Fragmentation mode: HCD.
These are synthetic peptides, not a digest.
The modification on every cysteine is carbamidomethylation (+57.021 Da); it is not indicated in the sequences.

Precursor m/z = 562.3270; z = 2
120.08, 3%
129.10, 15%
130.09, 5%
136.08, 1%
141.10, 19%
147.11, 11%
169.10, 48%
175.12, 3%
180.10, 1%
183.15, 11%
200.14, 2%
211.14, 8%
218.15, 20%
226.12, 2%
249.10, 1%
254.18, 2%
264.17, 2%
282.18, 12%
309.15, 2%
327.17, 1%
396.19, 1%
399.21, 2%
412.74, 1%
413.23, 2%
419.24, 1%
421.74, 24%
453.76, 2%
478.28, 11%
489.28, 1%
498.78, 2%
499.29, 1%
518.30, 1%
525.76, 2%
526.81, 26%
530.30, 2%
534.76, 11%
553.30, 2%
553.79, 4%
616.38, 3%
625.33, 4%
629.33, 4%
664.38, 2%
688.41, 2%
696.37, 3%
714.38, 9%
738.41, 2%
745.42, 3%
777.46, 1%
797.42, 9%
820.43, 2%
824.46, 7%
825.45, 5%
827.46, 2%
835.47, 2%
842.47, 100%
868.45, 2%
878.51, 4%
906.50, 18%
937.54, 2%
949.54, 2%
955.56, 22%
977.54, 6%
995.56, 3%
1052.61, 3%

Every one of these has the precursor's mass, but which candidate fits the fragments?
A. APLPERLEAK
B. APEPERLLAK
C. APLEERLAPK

A, peptide APLPERLEAK.

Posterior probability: 99%
What each peak is:
129.10,y1-H2O
130.09,y1-NH3
141.10,a2
147.11,y1
169.10,b2
183.15,int. PL-CO
200.14,y2-H2O
211.14,int. PL
218.15,y2
254.18,a3
264.17,b3-H2O
282.18,b3
412.74,y7-H2O^2
413.23,y7-NH3^2
421.74,y7^2
453.76,b8^2
478.28,y8^2
489.28,b9^2
518.30,y9-NH3^2
526.81,y9^2
616.38,y5
625.33,int. PERLE
664.38,b6
745.42,y6
777.46,b7
824.46,y7-H2O
825.45,y7-NH3
842.47,y7
878.51,a8
906.50,b8
937.54,y8-H2O
949.54,a9
955.56,y8
977.54,b9
1052.61,y9